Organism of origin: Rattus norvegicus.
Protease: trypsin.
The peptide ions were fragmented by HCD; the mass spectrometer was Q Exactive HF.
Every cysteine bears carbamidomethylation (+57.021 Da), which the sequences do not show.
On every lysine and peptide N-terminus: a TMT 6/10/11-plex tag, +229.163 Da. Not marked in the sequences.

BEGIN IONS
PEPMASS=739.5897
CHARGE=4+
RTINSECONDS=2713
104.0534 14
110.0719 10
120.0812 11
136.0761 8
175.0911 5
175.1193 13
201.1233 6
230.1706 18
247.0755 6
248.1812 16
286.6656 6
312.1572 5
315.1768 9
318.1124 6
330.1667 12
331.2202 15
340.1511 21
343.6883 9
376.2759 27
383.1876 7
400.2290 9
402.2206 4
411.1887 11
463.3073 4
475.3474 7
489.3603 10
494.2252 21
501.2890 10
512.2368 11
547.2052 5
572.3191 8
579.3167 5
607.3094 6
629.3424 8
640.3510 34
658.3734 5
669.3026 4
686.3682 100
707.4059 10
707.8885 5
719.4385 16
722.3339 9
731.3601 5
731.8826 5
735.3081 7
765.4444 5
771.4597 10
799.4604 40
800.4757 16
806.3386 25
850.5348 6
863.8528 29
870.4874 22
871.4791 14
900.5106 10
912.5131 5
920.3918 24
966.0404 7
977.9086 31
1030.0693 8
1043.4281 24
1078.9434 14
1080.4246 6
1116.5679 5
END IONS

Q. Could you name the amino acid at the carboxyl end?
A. Residue: arginine (R).

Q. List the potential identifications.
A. GDVAGGLAMDIDNCSVMAVDCEDRR, probability 99%

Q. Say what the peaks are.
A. {"immonium M": 104.05, "y1": 175.12, "tag ion": 230.17, "internal-MD": 247.08, "internal-AMD": 318.11, "y2": 331.22, "b2": 402.22, "b3": 501.29, "b4": 572.32, "b5": 629.34, "a6": 658.37, "y11(2+)": 669.30, "b6": 686.37, "a7": 771.46, "b7": 799.46, "y13(2+)": 806.34, "y14(2+)": 863.85, "b8": 870.49, "y15(2+)": 920.39, "y16(2+)": 977.91, "y17(2+)": 1043.43, "y18(2+)": 1078.94, "b10": 1116.57}

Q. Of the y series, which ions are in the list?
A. y1, y2, y11, y13, y14, y15, y16, y17 and y18.

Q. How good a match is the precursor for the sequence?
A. The calculated m/z equals 739.5871; accordingly, the error equals +3.5 ppm.

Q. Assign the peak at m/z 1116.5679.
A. The signal at m/z 1116.5679 corresponds to b10, namely the first 10 residues (GDVAGGLAMD), charge 1+.

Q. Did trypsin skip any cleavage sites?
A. Yes, 1: after R24.